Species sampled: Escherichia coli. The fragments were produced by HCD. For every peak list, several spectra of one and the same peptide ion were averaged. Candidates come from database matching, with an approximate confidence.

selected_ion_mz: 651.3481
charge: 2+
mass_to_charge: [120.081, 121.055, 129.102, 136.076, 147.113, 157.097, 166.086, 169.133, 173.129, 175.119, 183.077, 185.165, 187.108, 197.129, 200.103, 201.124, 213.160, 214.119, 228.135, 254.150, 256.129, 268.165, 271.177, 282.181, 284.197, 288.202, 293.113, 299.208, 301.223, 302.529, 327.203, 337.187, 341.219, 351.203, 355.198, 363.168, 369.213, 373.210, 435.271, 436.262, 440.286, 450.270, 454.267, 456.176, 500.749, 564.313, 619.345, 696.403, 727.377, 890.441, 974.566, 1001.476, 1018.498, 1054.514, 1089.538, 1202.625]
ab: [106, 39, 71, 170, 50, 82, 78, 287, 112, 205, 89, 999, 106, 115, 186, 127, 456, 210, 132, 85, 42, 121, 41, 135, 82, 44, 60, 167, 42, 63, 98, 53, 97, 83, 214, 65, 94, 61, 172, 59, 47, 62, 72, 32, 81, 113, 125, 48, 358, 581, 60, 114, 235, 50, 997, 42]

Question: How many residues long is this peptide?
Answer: Peptide length = 10 residues.

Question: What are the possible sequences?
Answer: VIAQYYEFLR
Probability correct: 0.99

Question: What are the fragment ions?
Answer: a(2) at 185.165; y(8) at 1089.538; y(6) at 890.441; b(2) at 213.160; y(5) at 727.377; y(7) at 1018.498; y(1) at 175.119; internal AQ at 200.103; y(3) at 435.271; imm Y at 136.076; y(7)-17 at 1001.476; y(4) at 564.313; imm F at 120.081; b(3) at 284.197; y(7)-18(2+) at 500.749; internal AQY at 363.168; internal YE at 293.113; y(2) at 288.202; y(9) at 1202.625; y(2)-17 at 271.177; internal YYE at 456.176

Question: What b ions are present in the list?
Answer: b2 and b3.

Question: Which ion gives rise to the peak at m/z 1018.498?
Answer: The peak at m/z 1018.498 is assigned to y(7), which represents the last 7 residues (QYYEFLR), charge 1+.

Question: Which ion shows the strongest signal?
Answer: That's a(2) at m/z 185.165, in other words the first 2 residues (VI), charge 1+, minus CO.

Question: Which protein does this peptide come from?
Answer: Glutamate decarboxylase alpha (gadA, P69908), residues 324 to 333; the same sequence is also encoded elsewhere (other genes: 1).